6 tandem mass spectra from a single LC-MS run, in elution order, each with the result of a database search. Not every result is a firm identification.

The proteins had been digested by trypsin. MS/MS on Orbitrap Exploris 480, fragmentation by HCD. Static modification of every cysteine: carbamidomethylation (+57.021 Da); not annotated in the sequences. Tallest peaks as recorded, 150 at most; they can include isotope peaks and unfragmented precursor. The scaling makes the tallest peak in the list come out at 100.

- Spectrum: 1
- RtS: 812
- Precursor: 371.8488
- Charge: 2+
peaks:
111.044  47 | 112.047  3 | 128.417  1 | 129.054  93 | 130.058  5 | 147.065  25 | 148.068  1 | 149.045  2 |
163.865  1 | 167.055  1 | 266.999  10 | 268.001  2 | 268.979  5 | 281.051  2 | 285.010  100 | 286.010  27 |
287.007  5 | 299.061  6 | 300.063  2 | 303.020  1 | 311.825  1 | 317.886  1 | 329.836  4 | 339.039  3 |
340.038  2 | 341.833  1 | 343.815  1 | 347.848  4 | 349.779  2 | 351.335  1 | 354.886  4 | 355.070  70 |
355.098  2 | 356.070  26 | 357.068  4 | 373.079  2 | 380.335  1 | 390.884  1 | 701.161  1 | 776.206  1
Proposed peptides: unidentified

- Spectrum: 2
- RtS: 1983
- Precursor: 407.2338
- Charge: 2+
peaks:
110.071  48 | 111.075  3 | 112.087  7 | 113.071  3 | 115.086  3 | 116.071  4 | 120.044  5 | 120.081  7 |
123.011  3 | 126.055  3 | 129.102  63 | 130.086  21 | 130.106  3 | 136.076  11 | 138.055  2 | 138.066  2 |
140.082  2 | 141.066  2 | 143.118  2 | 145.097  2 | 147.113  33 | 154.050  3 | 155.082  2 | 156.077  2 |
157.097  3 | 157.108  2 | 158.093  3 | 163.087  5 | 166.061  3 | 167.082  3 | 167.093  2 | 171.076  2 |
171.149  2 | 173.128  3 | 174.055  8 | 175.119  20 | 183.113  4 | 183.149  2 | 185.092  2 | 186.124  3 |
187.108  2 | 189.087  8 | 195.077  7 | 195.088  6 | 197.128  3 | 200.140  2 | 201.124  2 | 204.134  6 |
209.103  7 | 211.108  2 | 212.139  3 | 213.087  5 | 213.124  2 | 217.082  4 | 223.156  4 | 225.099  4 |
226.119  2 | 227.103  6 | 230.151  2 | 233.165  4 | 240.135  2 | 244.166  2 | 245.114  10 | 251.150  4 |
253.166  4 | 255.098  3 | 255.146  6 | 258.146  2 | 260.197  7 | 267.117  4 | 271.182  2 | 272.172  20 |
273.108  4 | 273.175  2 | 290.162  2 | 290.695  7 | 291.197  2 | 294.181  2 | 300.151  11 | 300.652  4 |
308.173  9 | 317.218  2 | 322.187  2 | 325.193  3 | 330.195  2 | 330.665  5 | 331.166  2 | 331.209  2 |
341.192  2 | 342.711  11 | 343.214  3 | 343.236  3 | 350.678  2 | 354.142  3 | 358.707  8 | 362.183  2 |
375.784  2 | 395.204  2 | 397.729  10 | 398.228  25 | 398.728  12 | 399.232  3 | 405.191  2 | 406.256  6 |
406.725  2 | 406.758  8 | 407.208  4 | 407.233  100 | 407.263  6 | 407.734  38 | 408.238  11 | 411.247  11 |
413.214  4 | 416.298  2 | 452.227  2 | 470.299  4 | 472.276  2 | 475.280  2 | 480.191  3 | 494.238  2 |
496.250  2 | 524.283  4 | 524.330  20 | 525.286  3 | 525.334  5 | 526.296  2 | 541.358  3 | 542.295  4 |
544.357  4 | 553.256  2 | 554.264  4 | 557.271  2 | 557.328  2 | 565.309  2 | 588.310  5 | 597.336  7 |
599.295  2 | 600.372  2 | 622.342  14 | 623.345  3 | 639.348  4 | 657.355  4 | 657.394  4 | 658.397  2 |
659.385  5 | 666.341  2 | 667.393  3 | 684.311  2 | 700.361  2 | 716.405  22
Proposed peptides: unidentified

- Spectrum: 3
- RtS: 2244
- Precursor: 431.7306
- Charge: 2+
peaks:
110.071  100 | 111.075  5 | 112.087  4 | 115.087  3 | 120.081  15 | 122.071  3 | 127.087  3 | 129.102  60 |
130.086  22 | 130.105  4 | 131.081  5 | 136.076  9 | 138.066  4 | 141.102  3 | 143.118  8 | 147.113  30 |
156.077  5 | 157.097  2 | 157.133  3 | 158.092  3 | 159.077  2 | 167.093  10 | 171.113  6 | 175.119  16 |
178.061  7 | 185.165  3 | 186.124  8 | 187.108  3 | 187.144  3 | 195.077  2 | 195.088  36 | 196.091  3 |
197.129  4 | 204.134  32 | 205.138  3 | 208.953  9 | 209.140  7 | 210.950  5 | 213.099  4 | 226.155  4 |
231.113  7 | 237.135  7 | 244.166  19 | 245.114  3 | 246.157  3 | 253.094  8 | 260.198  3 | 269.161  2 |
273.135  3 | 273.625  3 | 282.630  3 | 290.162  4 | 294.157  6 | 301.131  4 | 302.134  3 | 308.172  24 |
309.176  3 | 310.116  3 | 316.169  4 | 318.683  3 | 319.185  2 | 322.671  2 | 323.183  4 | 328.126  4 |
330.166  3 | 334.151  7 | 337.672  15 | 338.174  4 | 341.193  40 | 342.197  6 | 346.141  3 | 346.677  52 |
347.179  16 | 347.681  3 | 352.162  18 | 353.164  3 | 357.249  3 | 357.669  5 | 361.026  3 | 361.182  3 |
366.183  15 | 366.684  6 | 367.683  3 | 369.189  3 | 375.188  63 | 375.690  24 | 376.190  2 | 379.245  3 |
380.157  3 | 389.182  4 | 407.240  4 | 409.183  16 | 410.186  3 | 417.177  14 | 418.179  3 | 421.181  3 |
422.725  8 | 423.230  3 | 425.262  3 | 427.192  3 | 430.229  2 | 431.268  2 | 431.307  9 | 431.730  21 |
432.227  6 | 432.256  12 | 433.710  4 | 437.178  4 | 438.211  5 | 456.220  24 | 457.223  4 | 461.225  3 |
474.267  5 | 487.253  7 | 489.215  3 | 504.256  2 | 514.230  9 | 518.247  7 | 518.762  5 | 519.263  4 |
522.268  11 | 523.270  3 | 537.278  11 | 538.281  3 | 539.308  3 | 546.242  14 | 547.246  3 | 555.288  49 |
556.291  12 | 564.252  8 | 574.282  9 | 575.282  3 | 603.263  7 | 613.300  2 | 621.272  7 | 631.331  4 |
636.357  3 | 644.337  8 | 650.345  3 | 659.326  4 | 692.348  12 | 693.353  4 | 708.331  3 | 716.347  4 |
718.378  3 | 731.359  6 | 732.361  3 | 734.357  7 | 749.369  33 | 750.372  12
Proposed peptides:
1. DHVGHLGK: 0.60
Marked peaks: H immonium at 110.071, y1-H2O at 129.102, y2 at 204.134, y1 at 147.113, int(GHL) at 308.172, y1-NH3 at 130.086, precursor^2 at 431.730, b3 at 352.162, b4 at 409.183, b5 at 546.242, y2-H2O at 186.124, b2 at 253.094, precursor-H2O^2 at 422.725, b3-H2O at 334.151, a5 at 518.247, int(HVG) at 294.157, H immonium 13C at 111.075, a6 at 631.331, y1-H2O 13C at 130.105, b6 at 659.326, int(VGHL) at 407.240, b7 at 716.347, b5 13C at 547.246, y2-NH3 at 187.108, b4 13C at 410.186, b5^2 at 273.625, int(GHL) 13C at 309.176, b6^2 at 330.166, precursor-H2O^2 13C at 423.230, b3 13C at 353.164, y2 13C at 205.138

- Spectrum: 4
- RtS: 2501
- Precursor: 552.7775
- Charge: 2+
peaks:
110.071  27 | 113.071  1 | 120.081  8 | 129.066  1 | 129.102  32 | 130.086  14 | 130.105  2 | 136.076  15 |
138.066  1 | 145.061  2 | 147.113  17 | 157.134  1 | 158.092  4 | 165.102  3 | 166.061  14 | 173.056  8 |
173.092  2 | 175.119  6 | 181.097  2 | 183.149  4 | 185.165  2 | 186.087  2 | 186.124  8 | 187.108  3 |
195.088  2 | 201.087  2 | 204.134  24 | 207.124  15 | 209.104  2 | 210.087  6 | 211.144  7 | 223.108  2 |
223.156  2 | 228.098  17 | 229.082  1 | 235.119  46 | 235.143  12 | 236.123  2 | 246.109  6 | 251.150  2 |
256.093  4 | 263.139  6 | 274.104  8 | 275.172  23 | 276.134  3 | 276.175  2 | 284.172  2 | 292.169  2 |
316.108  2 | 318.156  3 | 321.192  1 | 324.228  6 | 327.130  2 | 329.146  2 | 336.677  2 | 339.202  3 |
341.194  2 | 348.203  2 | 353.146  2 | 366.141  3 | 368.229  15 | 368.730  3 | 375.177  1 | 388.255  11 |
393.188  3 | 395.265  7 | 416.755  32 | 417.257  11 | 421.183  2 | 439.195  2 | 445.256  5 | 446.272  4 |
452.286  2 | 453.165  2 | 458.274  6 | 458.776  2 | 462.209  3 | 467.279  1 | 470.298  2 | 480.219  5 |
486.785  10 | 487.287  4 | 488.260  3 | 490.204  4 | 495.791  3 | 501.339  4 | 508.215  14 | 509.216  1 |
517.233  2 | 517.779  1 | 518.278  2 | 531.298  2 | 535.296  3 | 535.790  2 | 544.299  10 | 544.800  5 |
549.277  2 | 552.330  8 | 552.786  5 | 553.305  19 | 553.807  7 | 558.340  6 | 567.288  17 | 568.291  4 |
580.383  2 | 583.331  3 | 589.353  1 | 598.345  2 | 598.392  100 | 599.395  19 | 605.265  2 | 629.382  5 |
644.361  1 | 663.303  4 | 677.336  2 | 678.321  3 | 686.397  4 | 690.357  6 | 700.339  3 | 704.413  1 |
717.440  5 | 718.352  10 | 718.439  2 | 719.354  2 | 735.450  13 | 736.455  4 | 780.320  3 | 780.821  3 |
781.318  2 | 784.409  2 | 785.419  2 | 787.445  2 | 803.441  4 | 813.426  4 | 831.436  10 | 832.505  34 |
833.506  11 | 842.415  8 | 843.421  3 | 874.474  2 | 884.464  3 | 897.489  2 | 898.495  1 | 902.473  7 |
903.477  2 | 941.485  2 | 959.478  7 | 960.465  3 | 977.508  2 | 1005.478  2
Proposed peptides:
1. VYFQPEGHK: 0.70
Marked peaks: y1-H2O at 129.102, H immonium at 110.071, y5 at 567.288, y1 at 147.113, Y immonium at 136.076, y1-NH3 at 130.086, a2 at 235.143, y7 at 842.415, F immonium at 120.081, b2 at 263.139, y5 13C at 568.291, y7 13C at 843.421, y6-NH3 at 678.321, y5-H2O at 549.277, y3 at 341.194, y8 at 1005.478, y1-H2O 13C at 130.105, y6-H2O at 677.336, y2 at 284.172

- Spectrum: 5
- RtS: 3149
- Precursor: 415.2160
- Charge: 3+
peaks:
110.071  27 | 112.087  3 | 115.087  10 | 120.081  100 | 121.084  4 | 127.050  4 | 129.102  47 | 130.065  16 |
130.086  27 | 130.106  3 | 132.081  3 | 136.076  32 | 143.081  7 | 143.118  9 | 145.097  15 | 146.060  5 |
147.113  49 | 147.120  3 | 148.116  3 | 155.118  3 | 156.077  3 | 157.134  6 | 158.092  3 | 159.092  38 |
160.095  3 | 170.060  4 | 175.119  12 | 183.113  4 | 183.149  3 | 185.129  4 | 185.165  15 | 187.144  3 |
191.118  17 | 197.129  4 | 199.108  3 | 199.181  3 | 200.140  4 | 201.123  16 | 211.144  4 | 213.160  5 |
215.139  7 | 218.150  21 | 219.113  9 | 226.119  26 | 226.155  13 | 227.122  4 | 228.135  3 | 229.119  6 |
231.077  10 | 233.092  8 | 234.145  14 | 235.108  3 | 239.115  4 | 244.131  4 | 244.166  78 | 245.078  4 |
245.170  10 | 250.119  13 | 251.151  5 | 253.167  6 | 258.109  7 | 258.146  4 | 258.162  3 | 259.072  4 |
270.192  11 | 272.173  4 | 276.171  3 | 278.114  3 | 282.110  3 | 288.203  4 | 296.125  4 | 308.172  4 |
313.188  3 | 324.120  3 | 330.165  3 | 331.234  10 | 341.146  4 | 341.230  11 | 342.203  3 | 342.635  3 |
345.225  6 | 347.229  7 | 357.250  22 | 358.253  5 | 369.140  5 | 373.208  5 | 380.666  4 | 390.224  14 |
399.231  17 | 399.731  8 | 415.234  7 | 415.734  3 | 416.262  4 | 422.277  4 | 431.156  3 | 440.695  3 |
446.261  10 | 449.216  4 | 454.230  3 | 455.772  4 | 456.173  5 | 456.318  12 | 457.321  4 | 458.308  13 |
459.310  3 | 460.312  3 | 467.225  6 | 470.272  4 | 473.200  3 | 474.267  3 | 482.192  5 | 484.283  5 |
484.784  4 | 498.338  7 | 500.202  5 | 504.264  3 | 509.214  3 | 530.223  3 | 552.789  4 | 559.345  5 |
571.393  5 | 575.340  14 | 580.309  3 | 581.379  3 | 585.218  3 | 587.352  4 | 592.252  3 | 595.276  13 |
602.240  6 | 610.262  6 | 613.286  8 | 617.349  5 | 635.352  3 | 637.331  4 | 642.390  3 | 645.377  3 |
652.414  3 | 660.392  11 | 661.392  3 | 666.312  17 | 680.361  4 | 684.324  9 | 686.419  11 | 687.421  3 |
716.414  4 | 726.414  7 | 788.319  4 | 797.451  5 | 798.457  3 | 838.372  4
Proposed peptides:
1. NDKDEWVLPK: 0.90
Mass error: +1.4 ppm | Share of listed intensity explained: 28%
Marked peaks: y2 at 244.166, y1 at 147.113, y1-H2O at 129.102, W immonium at 159.092, y1-NH3 at 130.086, y3 at 357.250, y2-H2O at 226.155, y4 at 456.318, y2 13C at 245.170, b5 at 602.240, y3 13C at 358.253, b4-NH3 at 456.173, b3-NH3 at 341.146, y4 13C at 457.321, b6 at 788.319, y1-H2O 13C at 130.106, W immonium 13C at 160.095, y1 13C at 148.116, y5-NH3^2 at 313.188, y5 at 642.390, b5-NH3 at 585.218, int(DEWV) at 530.223, b4 at 473.200, int(DEW) at 431.156

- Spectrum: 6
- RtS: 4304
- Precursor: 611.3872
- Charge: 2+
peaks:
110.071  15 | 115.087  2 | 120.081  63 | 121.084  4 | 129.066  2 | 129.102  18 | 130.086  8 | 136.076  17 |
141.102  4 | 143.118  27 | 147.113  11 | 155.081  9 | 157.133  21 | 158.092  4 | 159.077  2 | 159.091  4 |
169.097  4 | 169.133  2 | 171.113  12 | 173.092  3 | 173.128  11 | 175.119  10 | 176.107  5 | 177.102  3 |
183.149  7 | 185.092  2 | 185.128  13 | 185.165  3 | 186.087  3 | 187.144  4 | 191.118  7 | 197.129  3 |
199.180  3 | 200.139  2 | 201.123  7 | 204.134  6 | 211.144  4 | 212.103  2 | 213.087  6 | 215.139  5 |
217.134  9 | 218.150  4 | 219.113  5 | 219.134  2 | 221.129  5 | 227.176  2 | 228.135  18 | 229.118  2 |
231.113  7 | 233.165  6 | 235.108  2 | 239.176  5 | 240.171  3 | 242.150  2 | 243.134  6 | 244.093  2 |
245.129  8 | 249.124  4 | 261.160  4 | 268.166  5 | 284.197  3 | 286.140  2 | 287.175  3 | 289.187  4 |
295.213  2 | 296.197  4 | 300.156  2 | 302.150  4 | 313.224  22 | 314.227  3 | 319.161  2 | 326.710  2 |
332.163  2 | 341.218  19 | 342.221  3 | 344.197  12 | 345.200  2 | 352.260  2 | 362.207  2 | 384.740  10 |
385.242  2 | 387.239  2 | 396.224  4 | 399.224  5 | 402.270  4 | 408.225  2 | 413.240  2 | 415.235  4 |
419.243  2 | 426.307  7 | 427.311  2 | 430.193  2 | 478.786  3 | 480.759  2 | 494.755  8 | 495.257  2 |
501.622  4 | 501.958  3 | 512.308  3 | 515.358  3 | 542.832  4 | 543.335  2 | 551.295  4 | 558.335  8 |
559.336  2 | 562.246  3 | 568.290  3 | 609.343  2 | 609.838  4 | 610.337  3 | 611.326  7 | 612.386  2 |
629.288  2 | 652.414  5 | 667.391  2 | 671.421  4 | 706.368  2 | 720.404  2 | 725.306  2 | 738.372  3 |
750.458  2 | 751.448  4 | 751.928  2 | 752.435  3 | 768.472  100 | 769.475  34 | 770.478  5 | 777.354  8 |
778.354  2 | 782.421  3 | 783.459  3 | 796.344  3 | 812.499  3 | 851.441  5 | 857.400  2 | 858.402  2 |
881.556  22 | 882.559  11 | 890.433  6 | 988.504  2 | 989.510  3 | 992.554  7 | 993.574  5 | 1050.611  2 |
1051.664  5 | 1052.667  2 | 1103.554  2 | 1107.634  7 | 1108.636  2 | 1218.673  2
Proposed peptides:
1. GLGIIPLGGLGVR: 0.98
Mass error: -0.5 ppm | Share of listed intensity explained: 36%
Marked peaks: y8 at 768.472, y8 13C at 769.475, a2 at 143.118, a4 at 313.224, y9 at 881.556, b4 at 341.218, b3 at 228.135, b2 at 171.113, y9 13C at 882.559, y8^2 at 384.740, y1 at 175.119, y6 at 558.335, int(PLG) at 268.166, y11 at 1051.664, y8 13C2 at 770.478, y7 at 671.421, y8-NH3 at 751.448, y1-NH3 at 158.092, a4 13C at 314.227, int(LGI) at 284.197, b4 13C at 342.221, y8^2 13C at 385.242, a3 at 200.139, y11 13C at 1052.667, y6 13C at 559.336
Likely interfering peptide: AIFPGIQGGPLMHIIAAK, charge 3, m/z 612.02; its peaks: y1 at 147.113, b2 at 185.128, y2 at 218.150, y3 at 289.187, y4 at 402.270, y5 at 515.358, y6 at 652.414, y7 at 783.459, y10 at 1050.611, y11 at 1107.634